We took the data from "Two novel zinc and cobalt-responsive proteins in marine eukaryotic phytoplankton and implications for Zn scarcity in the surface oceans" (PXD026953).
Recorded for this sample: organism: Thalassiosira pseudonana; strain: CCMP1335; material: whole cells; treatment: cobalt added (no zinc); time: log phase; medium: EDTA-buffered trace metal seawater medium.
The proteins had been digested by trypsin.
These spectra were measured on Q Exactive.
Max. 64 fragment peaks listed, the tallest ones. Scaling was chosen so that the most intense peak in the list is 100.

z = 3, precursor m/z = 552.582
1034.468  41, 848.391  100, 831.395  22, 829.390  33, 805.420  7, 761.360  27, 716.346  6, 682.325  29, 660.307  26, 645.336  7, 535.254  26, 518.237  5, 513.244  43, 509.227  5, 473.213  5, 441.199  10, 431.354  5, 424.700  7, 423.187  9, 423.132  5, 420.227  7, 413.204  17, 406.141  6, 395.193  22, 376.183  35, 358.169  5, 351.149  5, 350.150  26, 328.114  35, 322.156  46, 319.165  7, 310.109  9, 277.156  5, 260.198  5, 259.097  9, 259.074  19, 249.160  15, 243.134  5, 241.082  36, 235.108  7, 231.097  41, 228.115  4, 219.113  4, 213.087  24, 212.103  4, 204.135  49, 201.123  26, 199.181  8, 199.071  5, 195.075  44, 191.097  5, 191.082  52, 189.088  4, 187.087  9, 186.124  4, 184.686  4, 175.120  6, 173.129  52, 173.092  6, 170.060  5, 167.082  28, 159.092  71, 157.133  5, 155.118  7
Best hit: EESLYWSTFHGDGK
Certainty: firm
Alternatives: none found
Elemental formula: C75H102N18O25
Source protein: Uncharacterized protein (THAPSDRAFT_25182, B8LCU9)
Residues: 137-150
Annotation: 848.39: y8; 159.09: W immonium; 173.13: int SL-28; 204.14: y2; 322.16: int YW-28; 513.24: y5; 1034.47: y9; 231.10: a2; 241.08: b2-18; 376.18: y4; 328.11: b3-18; 761.36: y7; 660.31: y6; 350.15: int YW; 201.12: int SL; 249.16: int LY-28; 441.20: b4-18; 259.10: b2; 319.17: y3; 424.70: y8(2+); 277.16: int LY; 509.23: y9-17(2+); 473.21: int STFH; 358.17: y4-18; 186.12: y2-18; 189.09: int ST